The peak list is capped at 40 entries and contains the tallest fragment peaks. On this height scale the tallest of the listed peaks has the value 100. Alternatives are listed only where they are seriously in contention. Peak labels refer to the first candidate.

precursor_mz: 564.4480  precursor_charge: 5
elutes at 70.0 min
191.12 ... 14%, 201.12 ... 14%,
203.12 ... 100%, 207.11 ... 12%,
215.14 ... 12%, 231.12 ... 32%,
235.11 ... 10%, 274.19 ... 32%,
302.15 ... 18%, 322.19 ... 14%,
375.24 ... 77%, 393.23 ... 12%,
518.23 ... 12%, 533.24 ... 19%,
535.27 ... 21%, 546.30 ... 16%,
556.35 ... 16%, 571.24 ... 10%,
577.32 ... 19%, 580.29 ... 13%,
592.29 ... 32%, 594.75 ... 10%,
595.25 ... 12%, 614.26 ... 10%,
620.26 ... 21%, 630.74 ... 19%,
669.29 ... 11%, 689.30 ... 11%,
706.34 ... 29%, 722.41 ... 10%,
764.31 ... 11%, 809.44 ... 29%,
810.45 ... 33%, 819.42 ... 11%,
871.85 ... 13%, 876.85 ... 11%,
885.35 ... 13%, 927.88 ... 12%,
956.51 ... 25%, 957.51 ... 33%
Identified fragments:
y2 274.19
y3 375.24
y4 535.27
y5 592.29
y7 819.42
y15^3 571.24
y16^3 620.26
y17^3 669.29
b2 231.12
b3 302.15
y6-17 689.30
a2 203.12
int(TV) 201.12
int(FS-28) 207.11
int(FS) 235.11
Interpretation: MVAFSNYFFDTTQGHSQINGC(+57.02)TVR with a calcium ion in place of two protons (+37.947 Da) (unlocalised)
ID confidence: tentative

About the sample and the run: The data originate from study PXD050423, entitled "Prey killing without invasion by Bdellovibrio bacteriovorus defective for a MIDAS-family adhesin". The sample: organism: Escherichia coli prey with Bdellovibrio bacteriovorus predator; strain: B. bacteriovorus HD100 Δbd0875 on E. coli S17-1; material: empty bdelloplasts enriched by Percoll gradient; genotype: predator deletion of bd0875 (MIDAS adhesin). Proteins were cut into peptides with trypsin. For these measurements the instrument was Q Exactive and fragmentation was done by HCD.